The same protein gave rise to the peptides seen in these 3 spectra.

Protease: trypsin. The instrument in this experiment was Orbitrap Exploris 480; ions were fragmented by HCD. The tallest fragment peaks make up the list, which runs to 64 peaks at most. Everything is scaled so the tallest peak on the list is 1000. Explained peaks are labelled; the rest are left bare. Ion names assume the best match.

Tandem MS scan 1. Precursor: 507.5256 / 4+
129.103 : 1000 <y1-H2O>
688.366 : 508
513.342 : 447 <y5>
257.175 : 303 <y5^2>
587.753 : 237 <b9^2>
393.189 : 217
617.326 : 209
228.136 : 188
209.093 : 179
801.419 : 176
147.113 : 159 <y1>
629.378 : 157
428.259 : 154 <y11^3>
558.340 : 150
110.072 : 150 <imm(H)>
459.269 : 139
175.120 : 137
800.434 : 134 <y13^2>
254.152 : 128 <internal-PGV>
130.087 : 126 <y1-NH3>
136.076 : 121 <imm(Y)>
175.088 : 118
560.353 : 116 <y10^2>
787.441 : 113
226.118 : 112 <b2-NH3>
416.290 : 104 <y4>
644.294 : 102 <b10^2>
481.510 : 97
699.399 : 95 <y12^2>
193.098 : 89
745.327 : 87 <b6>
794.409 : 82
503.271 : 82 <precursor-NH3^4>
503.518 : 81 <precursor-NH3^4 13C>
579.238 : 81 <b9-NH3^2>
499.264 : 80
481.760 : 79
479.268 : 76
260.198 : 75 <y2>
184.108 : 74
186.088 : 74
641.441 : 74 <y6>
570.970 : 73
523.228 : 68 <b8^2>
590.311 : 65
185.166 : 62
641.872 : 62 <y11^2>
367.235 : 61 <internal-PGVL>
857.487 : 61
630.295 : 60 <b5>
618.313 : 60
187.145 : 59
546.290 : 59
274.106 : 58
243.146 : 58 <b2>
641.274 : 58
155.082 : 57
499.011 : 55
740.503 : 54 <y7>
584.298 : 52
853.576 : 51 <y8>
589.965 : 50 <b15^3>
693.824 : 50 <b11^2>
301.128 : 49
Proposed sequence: NKGQW(+15.99)DYHEIVKPGVLK
Match probability: 90%

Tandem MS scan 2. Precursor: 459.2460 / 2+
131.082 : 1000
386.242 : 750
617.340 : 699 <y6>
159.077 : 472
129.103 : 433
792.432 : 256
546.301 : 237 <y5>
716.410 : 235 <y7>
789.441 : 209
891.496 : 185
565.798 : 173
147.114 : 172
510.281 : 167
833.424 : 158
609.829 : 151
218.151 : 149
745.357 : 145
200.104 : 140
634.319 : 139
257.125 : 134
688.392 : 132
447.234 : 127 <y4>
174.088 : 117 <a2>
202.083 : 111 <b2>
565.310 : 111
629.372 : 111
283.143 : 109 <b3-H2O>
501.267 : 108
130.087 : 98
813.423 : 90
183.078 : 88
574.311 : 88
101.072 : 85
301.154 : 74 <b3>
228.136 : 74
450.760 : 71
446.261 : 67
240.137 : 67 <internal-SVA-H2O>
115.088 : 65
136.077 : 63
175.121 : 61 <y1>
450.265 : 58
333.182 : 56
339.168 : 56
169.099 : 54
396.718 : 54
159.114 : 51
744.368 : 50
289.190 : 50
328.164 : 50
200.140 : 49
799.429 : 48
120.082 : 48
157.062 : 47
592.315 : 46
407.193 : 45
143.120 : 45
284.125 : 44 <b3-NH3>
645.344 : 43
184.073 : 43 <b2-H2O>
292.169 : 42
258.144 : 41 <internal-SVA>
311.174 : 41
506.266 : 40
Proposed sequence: NSVAVNASR
Match probability: 99%

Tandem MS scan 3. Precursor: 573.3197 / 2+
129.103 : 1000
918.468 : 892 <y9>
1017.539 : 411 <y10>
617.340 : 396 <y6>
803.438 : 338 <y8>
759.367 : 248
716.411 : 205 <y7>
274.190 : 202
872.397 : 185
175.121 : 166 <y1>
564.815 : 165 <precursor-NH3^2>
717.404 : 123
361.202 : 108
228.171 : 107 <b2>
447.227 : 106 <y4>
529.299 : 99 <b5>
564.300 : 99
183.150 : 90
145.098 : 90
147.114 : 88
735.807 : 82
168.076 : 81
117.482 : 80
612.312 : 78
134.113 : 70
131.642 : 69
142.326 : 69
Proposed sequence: KVN(+0.98)SVAVNASR
Match probability: 99%

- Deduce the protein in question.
  Dissimilatory-type sulfite reductase subunit beta (dsrB, A0A4P6HUH6, Solidesulfovibrio carbinolicus).

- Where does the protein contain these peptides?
  NKGQWDYHEIVKPGVLK (37-53), KVNSVAVNASR (247-257), NSVAVNASR (249-257).

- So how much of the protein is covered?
  Residues covered: 28; residues in the protein: 387; coverage: 7%.